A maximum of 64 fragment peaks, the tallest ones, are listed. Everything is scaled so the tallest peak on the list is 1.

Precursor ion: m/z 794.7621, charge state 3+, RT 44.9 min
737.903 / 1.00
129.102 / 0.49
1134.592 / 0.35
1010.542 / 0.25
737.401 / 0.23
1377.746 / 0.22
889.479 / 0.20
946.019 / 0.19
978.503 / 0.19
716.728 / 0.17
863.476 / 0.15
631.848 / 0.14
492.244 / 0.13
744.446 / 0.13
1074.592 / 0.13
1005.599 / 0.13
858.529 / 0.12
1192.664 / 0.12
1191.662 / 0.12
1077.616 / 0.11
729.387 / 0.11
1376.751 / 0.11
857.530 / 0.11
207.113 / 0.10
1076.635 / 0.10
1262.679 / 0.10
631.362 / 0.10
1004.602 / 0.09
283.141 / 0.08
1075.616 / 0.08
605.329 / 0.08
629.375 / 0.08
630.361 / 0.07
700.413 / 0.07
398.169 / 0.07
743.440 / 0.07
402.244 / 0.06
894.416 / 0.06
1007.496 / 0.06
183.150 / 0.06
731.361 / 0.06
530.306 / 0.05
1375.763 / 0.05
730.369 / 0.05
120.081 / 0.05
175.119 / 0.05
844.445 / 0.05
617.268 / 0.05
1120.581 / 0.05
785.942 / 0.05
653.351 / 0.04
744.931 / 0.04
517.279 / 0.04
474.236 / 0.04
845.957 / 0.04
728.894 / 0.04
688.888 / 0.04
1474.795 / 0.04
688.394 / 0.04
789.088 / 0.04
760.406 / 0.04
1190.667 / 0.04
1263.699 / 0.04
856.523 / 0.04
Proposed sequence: SFKEISSDILKGVDYAVNLQR [secure, 99%]
Elemental formula: C106H172N28O34
Calculated mass: 2381.2591 Da
Mass error: +2.3 ppm
Intensity explained: 41%
Bond coverage: 16 of 20
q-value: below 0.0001
Source protein: L-threonylcarbamoyladenylate synthase (Celly_0083, F0RFV8)
Position in protein: 152-172
Taxon: Cellulophaga lytica
Neutral mass: 2381.264 Da
Stretches of unproven order: S1-F2, S7-D8, N18-Q20
Interpreted peaks:
* 120.081 = imm F
* 175.119 = y1
* 207.113 = a2
* 474.236 = b4-H2O
* 492.244 = b4
* 530.306 = y4
* 605.329 = b5
* 629.375 = y5
* 631.848 = y11 2+
* 653.351 = b12 2+
* 688.394 = y12 2+
* 700.413 = y6
* 716.728 = y19 3+
* 744.931 = y13 2+
* 760.406 = b14 2+
* 789.088 = precursor-NH3 3+
* 845.957 = y15 2+
* 863.476 = y7
* 889.479 = y16 2+
* 894.416 = b8
* 946.019 = y17 2+
* 978.503 = y8
* 1007.496 = b9
* 1010.542 = y18 2+
* 1074.592 = y19 2+
* 1120.581 = b10
* 1134.592 = y10
* 1262.679 = y11
* 1375.763 = y12

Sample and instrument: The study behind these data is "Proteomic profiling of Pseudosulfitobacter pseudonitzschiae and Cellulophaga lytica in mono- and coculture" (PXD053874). Organisms in this study: Cellulophaga lytica and Pseudosulfitobacter pseudonitzschiae. Experimental condition: material: cells from agar colonies; medium: RMAR agar (1.2% agar). Digested with trypsin. MS instrument: Orbitrap Exploris 480 | fragmentation: HCD.